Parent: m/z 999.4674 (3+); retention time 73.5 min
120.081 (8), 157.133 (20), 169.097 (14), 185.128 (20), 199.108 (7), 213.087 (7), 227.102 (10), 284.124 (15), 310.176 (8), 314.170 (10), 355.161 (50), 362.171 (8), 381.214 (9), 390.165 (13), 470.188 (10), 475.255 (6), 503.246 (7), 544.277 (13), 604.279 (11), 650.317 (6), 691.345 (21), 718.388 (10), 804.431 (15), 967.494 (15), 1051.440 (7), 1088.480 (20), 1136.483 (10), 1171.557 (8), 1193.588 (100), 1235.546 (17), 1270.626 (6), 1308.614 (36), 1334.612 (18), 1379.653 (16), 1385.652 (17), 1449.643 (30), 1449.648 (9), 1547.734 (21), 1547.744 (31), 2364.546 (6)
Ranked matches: {"ALEFNGTHM[Oxidation]AFVDPAADPEYIFYAYK": 0.99}
Modified residues: oxidation on M9 | Molecular formula: C141H194N30O41S | Theoretical neutral mass: 2995.3738 Da | Backbone bonds with an ion: 15 of 25 | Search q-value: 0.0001 | Protein match: Probable quinol oxidase subunit 2 (qoxA, Q99V36)
Annotated peaks: {"y2 +YK": 310.176, "y3 +A": 381.214, "y4 +Y": 544.277, "y5 +F": 691.345, "y6 +I": 804.431, "y7 +Y": 967.494, "y9 +PE": 1193.588, "y10 +D": 1308.614, "y11 +A": 1379.653, "y13 +PA": 1547.744, "b2 +AL": 185.128, "b3 +E": 314.170, "b10": 1088.480, "b11 +F": 1235.546, "b12 +V": 1334.612, "b13 +D": 1449.648, "b11-CH4SO": 1171.557, "b12-CH4SO": 1270.626, "b13-CH4SO": 1385.652, "a2": 157.133, "int PA": 169.097, "int PE-CO": 199.108, "int DP": 213.087, "int PE": 227.102, "int DPA": 284.124, "int DPAA": 355.161, "int FVD": 362.171, "int PEY": 390.165, "int PEYIF": 650.317, "imm. F": 120.081}

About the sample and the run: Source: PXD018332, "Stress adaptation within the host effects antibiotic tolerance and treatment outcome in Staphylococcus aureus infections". The sample was taken from Staphylococcus aureus. The sample: extract: insoluble protein fraction, trypsin digest. The proteins were cleaved with trypsin. Instrument for these spectra: Q Exactive.